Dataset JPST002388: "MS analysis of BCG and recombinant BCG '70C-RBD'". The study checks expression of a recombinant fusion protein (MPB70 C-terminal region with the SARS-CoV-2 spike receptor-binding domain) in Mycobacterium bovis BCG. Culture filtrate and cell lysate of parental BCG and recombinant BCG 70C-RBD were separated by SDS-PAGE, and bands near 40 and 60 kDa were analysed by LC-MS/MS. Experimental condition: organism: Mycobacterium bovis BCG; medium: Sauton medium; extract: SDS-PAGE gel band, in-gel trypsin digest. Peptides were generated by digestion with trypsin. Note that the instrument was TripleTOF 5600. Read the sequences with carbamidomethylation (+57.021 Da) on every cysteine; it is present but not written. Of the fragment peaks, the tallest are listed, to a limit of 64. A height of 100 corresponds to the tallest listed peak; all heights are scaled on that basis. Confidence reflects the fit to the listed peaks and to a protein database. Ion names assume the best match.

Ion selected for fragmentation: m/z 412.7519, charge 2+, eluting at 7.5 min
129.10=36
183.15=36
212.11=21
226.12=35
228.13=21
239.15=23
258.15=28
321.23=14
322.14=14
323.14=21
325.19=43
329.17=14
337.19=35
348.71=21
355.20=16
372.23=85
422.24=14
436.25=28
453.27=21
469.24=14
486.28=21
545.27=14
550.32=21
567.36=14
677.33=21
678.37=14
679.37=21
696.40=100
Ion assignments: y6 at 696.40, y3 at 372.23, internal PLN at 325.19, y1-H2O at 129.10, internal PQ at 226.12, y2-NH3 at 258.15, b4-NH3 at 436.25, internal LN at 228.13, y6++ at 348.71, b4 at 453.27, y4 at 486.28, b5 at 550.32, y6-NH3 at 679.37, y3-NH3 at 355.20, internal PLNP at 422.24, b6 at 678.37, b3-H2O at 321.23, y4-NH3 at 469.24
Best hit: KPLNPQK
Confidence: confident
Other contenders: n/a
Modifications: none | Monoisotopic mass: 823.4916 Da | Explained intensity: 72% | Bond coverage: 5 of 6 | Precursor neutral mass: 823.489 Da | Residues the ladder does not order: P2-L3